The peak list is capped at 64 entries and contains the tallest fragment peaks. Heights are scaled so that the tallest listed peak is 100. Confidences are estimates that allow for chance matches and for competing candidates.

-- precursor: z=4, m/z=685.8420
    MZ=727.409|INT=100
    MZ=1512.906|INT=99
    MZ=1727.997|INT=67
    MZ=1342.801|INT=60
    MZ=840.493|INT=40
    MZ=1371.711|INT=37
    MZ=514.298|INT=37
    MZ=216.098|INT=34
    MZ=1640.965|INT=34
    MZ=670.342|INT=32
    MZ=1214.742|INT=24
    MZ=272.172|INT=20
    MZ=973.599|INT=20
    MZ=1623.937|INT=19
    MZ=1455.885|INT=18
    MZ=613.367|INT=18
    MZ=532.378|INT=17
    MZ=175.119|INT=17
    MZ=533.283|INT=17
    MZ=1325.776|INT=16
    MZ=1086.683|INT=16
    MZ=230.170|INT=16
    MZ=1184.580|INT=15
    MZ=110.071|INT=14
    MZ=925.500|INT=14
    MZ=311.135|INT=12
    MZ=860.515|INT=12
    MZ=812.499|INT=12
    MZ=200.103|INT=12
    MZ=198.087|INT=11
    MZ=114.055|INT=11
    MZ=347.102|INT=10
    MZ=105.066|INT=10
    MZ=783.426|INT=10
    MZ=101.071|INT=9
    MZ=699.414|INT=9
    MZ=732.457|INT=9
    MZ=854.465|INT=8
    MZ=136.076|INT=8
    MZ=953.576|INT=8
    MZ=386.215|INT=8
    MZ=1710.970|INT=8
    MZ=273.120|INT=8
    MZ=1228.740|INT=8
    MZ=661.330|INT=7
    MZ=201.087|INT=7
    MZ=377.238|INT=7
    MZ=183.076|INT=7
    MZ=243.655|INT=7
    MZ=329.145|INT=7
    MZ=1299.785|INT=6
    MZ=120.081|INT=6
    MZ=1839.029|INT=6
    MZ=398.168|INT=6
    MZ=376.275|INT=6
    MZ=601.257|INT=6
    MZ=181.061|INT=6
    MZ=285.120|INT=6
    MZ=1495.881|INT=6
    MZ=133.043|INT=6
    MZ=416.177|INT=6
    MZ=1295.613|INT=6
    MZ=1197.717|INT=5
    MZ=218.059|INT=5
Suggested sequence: (tmt)-FHVNLLC(cam)GEEQGSDAALHFNPR
Assignment confidence: 99%
Modified residues: a TMT 6/10/11-plex tag on the N-terminus and carbamidomethylation on C7; Calculated monoisotopic mass: 2739.3390 Da; Error: -0.0 ppm; Explained intensity: 40%; Source protein: Galectin-7 (LGALS7, P47929); Organism: Homo sapiens; Observed mass: 2739.339 Da
Ion assignments: imm. Q at 101.07, imm. H at 110.07, imm. F at 120.08, imm. C(cam) at 133.04, y1 at 175.12, cleaved tag at 230.17, y2 at 272.17, internal QGS at 273.12, internal C(cam)GE at 347.10, b1 at 377.24, y3 at 386.22, b2 at 514.30, y4 at 533.28, b3 at 613.37, y5 at 670.34, a4 at 699.41, b4 at 727.41, y6 at 783.43, a5 at 812.50, b5 at 840.49, y7 at 854.47, y8 at 925.50, b6 at 953.58, y11 at 1184.58, y12-NH3 at 1295.61

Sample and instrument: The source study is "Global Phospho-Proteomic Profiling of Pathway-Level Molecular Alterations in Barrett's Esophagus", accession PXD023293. Derived from Homo sapiens. Proteins were proteolysed with trypsin. Instrument = Q Exactive HF-X. Charge deconvolution was applied to those fragments whose charge was readable.